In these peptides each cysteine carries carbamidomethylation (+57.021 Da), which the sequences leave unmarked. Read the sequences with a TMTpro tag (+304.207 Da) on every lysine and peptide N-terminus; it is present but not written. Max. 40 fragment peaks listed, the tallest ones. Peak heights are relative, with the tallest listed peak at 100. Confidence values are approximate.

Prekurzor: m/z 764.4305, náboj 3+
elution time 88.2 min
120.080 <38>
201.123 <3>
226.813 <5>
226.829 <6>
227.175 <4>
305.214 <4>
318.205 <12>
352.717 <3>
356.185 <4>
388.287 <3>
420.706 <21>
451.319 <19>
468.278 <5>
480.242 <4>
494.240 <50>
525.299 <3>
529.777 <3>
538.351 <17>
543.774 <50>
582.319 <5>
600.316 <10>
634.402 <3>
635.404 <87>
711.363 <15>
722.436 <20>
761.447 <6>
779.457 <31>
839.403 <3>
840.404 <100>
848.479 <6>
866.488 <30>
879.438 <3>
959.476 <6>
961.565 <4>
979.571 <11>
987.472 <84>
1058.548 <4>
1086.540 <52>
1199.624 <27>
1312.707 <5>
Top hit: YGGEEFVLLLSGSPSK
Probability: 99%
Chemical formula: C93[13C]14H169N19[15N]4O31 | Theoretical neutral mass: 2290.2706 Da | Intensity explained: 78% | Cleavages seen: 15 of 15 | Species: Bdellovibrio bacteriovorus | Residues the ladder does not order: none
Matched peaks: 840.404 b5, 635.404 y3, 987.472 b6, 1086.540 b7, 120.080 Imm-F, 779.457 y5, 866.488 y6, 1199.624 b8, 722.436 y4, 451.319 y1, 538.351 y2, 711.363 b4, 318.205 y3^2, 979.571 y7, 848.479 y6-H2O, 761.447 y5-H2O, 959.476 a6, 468.278 b1, 582.319 b3, 1312.707 b9, 227.175 internal LL, 305.214 whole tag, 1058.548 a7, 961.565 y7-H2O, 525.299 b2, 201.123 internal LS, 352.717 y4-H2O^2

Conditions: Source organism: Bdellovibrio bacteriovorus HD100. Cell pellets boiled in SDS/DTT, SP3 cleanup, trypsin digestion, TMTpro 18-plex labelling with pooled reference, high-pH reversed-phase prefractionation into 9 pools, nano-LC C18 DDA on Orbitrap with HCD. Sample conditions: strain: HD100 and K-12 MG1655; material: cell pellet; genotype: wild type; medium: Ca/HEPES buffer. Digest: trypsin. Recorded on Orbitrap Fusion Lumos.